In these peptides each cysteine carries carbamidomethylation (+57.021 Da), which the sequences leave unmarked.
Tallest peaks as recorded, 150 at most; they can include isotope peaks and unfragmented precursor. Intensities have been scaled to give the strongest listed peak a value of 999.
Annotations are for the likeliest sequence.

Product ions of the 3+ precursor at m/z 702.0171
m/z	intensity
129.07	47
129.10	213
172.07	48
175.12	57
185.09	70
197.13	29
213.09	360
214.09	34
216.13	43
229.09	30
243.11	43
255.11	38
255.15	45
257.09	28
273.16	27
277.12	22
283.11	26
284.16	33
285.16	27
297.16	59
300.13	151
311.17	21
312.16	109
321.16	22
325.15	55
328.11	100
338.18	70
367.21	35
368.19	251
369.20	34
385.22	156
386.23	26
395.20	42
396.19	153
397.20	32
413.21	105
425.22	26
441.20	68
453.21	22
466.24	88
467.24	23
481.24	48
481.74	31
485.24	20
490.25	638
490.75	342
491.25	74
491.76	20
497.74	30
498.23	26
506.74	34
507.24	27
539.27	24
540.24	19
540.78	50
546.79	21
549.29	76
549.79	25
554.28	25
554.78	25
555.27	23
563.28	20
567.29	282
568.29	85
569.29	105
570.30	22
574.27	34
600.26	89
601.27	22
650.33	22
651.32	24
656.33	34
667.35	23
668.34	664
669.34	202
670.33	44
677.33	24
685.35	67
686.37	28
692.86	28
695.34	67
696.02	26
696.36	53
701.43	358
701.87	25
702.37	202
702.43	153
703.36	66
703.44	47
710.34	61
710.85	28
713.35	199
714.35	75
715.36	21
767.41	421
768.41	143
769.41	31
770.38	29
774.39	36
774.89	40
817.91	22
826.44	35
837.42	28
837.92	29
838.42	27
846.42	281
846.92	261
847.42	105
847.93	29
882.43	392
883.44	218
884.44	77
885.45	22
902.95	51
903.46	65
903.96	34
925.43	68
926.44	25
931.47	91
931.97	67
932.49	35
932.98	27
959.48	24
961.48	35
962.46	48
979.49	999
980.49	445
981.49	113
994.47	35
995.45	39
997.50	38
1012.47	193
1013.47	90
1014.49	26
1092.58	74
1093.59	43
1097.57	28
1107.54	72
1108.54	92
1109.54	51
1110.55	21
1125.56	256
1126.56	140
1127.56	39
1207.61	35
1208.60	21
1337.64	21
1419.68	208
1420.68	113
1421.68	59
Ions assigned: y1 +R = 175.12, y2 +Y = 338.18, y3 +Q = 466.24, y4 +T = 567.29, y5 +T = 668.34, y6 +V = 767.41, y7 +D = 882.43, y8 +P = 979.49, y8²⁺ = 490.25, y9²⁺ +L = 546.79, y10 +D = 1207.61, y12 +PD = 1419.68, y12²⁺ = 710.34, y13²⁺ +K = 774.39, y14²⁺ +S = 817.91, y15²⁺ +G = 846.42, y16²⁺ +I = 902.95, y17²⁺ +G = 931.47, b2 +AG = 129.07, b3 +N = 243.11, b4 +G = 300.13, b11 = 1012.47, b11²⁺ = 506.74, b12 +L = 1125.56, b12²⁺ = 563.28, b14 +PD = 1337.64, y2-NH3 = 321.16, y5-H2O = 650.33, y8-H2O = 961.48, y8-NH3 = 962.46, b4-NH3 = 283.11, b5-NH3 = 396.19, b6-NH3 = 453.21, b7-NH3 = 540.24, b8-H2O = 667.35, b11-H2O = 994.47, b11-NH3 = 995.45, b11-H2O²⁺ = 497.74, b12-H2O = 1107.54, b12-NH3 = 1108.54, b12-H2O²⁺ = 554.28, prec-H2O³⁺ = 696.02, int(GN) = 172.07, int(PD-CO) = 185.09, int(PD) = 213.09, int(SK) = 216.13, int(GNG) = 229.09, int(GSK-H2O) = 255.15, int(GSK) = 273.16, int(NGI) = 285.16, int(PDV) = 312.16, int(PDD) = 328.11, int(PDDL) = 441.20, int(PD) isotope = 214.09, b5-NH3 isotope = 397.20, y8²⁺ isotope = 490.75, y8²⁺ 2nd isotope = 491.25, y8²⁺ 3rd isotope = 491.76, b11²⁺ isotope = 507.24, y4 isotope = 568.29, y5 isotope = 669.34, y6 isotope = 768.41, y6 2nd isotope = 769.41, y15²⁺ isotope = 846.92, y15²⁺ 2nd isotope = 847.42, y7 isotope = 883.44, y7 2nd isotope = 884.44, y7 3rd isotope = 885.45, y16²⁺ isotope = 903.46, y16²⁺ 2nd isotope = 903.96, y17²⁺ isotope = 931.97, y8 isotope = 980.49, y8 2nd isotope = 981.49, b11 isotope = 1013.47, b12-NH3 isotope = 1109.54, b12-NH3 2nd isotope = 1110.55, b12 isotope = 1126.56, b12 2nd isotope = 1127.56, y10 isotope = 1208.60, y12 isotope = 1420.68, y12 2nd isotope = 1421.68
ID: AGNGIGSKPDDLPDVTTQYR - high
PTMs: none
Molecular formula: C89H142N26O33
Calculated mass: 2103.0233 Da
Intensity explained: 71%
Bonds covered: 17 of 19
Taxon: Homo sapiens

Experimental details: Organism of origin: Homo sapiens. The spectra were recorded with HCD fragmentation.